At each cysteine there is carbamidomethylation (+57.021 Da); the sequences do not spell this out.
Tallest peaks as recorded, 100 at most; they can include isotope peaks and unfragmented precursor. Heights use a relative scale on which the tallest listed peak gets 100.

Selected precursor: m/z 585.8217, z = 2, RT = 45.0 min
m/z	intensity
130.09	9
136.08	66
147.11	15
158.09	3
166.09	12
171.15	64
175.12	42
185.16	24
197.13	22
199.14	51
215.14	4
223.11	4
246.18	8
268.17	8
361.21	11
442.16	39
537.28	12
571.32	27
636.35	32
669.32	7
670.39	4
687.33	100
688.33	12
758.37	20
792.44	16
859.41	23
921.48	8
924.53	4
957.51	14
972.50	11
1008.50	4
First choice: VVITAPGGN[+0.9840]DVK
P(correct): 95%
Runners-up: n/a
Mods: deamidation on N9 | Theoretical neutral mass: 1169.6292 Da | Mass error: -0.3 ppm | Matched intensity: 59% | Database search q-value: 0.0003 | Observed mass: 1169.629 Da | Stretches of unproven order: P6-N9
Ions assigned:
m/z 130.09: y1-NH3
m/z 147.11: y1
m/z 171.15: a2
m/z 197.13: internal-IT-H2O
m/z 199.14: b2
m/z 215.14: internal-IT
m/z 246.18: y2
m/z 361.21: y3
m/z 442.16: internal-PGGN[+0.9840]D
m/z 669.32: y7-H2O
m/z 687.33: y7
m/z 688.33: y7 isotope
m/z 758.37: y8
m/z 859.41: y9
m/z 972.50: y10

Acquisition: The proteins underwent trypsin digestion. Recorded on Q Exactive.